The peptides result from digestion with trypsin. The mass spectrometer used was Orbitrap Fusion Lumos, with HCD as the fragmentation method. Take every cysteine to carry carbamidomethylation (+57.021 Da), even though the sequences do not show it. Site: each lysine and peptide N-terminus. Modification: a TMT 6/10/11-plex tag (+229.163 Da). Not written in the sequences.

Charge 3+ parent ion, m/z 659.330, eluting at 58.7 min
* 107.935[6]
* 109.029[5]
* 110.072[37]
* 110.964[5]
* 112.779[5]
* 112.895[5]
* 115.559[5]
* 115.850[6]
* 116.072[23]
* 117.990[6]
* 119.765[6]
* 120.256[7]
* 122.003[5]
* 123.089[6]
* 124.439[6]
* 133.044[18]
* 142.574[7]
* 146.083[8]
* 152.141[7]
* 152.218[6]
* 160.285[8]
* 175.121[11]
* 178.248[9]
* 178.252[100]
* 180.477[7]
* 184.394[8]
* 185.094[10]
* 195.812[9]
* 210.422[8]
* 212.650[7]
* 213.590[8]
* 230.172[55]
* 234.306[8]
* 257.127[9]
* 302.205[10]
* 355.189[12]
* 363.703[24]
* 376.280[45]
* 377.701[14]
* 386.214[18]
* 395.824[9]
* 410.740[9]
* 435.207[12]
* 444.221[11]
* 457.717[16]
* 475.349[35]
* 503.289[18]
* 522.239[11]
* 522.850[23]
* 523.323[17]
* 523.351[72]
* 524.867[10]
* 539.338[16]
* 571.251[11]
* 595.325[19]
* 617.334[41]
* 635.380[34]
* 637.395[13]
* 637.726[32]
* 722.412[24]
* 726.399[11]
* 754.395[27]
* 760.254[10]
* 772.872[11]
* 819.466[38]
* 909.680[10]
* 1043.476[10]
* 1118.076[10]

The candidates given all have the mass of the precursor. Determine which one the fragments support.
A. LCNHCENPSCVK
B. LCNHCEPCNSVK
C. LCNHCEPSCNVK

A fits best. b and y ions matched in the spectrum: 12 for A, 9 for B and 9 for C.

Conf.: 99%
Peak identities: Imm-H 110.072 | Imm-C(cam) 133.044 | cleaved tag 230.172 | y1 376.280 | b4 2+ 377.701 | b5 2+ 457.717 | y2 475.349 | b2 503.289 | b6 2+ 522.239 | b3 617.334 | y3 635.380 | y4 722.412 | a4 726.399 | b4 754.395 | y5 819.466 | b6 1043.476